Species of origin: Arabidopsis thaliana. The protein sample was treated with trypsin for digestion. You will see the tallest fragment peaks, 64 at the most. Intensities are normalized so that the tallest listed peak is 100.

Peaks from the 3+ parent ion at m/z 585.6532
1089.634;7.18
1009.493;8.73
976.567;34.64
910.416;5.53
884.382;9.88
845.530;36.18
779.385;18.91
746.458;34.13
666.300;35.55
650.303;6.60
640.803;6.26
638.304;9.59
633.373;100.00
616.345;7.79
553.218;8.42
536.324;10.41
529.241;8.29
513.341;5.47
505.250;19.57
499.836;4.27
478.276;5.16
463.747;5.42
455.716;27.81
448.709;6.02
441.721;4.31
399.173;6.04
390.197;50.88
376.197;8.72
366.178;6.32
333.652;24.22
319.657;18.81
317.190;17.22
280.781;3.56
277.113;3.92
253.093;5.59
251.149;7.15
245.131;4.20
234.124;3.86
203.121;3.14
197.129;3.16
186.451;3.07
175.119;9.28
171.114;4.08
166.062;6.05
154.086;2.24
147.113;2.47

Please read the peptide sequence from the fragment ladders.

The precursor m/z of 585.6532 at charge 3+ translates to a neutral mass of 1753.938 Da.

y ions, from the C-terminus, starting at water plus a proton (19.018):
y1 175.119: +156.101 = R
y? 536.324: +361.205 = an unresolved gap
y? 633.373: +97.049 = P
y? 746.458: +113.085 = L/I
y? 845.530: +99.072 = V
y? 976.567: +131.037 = M
Gap from the last y ion to MH+: 778.38 = an unresolved gap

b ladder, starting at 1.007 for a proton, read from the N-terminus:
b2 251.149: +250.142 = a gap, perhaps H + L/I
b3 366.178: +115.029 = D
b4 529.241: +163.063 = Y
b5 666.300: +137.059 = H
b6 779.385: +113.085 = L/I
b8 1009.493: +230.108 = a gap, perhaps E + T, or M + V

These singly charged ions give only part of the sequence: (250.142 Da)DYHLMVLP(361.205 Da)R. Any L could be I.

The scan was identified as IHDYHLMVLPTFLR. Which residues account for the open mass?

IH accounts for the 250.142 gap (calc. 250.143).
TFL accounts for the 361.205 gap (calc. 361.200).
The whole peptide comes to 1753.934 Da, against 1753.938 measured.

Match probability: 99%
Assigned peaks: y1 175.12; int(LM) 245.13; b2 251.15; int(HD) 253.09; y5^2 317.19; b5^2 333.65; b3 366.18; b6^2 390.20; b7^2 455.72; b8^2 505.25; b4 529.24; y4 536.32; int(HDYH) 553.22; y5-17 616.35; y5 633.37; a5 638.30; b5 666.30; y6 746.46; b6 779.39; y7 845.53; y8 976.57; b8 1009.49